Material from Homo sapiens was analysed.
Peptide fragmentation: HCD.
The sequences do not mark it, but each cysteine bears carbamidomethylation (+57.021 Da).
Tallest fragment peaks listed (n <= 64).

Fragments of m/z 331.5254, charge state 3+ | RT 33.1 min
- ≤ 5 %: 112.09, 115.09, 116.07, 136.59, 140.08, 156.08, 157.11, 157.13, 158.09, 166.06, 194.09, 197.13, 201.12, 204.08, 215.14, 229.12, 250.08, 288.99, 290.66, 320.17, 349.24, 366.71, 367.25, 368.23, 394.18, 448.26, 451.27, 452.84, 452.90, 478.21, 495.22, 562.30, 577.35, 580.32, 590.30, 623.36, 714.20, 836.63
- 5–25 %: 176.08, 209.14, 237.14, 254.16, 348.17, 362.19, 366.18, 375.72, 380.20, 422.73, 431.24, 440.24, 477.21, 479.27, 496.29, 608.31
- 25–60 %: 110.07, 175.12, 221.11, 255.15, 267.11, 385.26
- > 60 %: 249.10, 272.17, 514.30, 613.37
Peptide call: LEHVELPR
Conf.: 0.99
Lower-ranked matches: none found
Mods: none; Intensity explained: 85%; Bonds covered: 7 of 7; From protein: Dematin (DMTN, Q08495); Protein positions: 73-80; Species: Homo sapiens; Stretches of unproven order: none
Annotated peaks: {"immonium H": 110.07, "immonium R-NH3": 112.09, "y2^2": 136.59, "y1-H2O": 157.11, "y1-NH3": 158.09, "y1": 175.12, "internal-VE-CO": 201.12, "internal-HV-CO": 209.14, "a2": 215.14, "internal-VE": 229.12, "internal-HV": 237.14, "internal-EH-H2O": 249.10, "y2-H2O": 254.16, "y2-NH3": 255.15, "internal-EH": 267.11, "y2": 272.17, "internal-EHV-H2O": 348.17, "b3-H2O": 362.19, "internal-EHV": 366.18, "y6-H2O^2": 366.71, "y3-H2O": 367.25, "y3-NH3": 368.23, "y6^2": 375.72, "b3": 380.20, "y3": 385.26, "y7-H2O^2": 431.24, "y7^2": 440.24, "a4": 451.27, "b4": 479.27, "internal-EHVE": 495.22, "y4-H2O": 496.29, "y4": 514.30, "a5": 580.32, "b5-H2O": 590.30, "b5": 608.31, "y5": 613.37}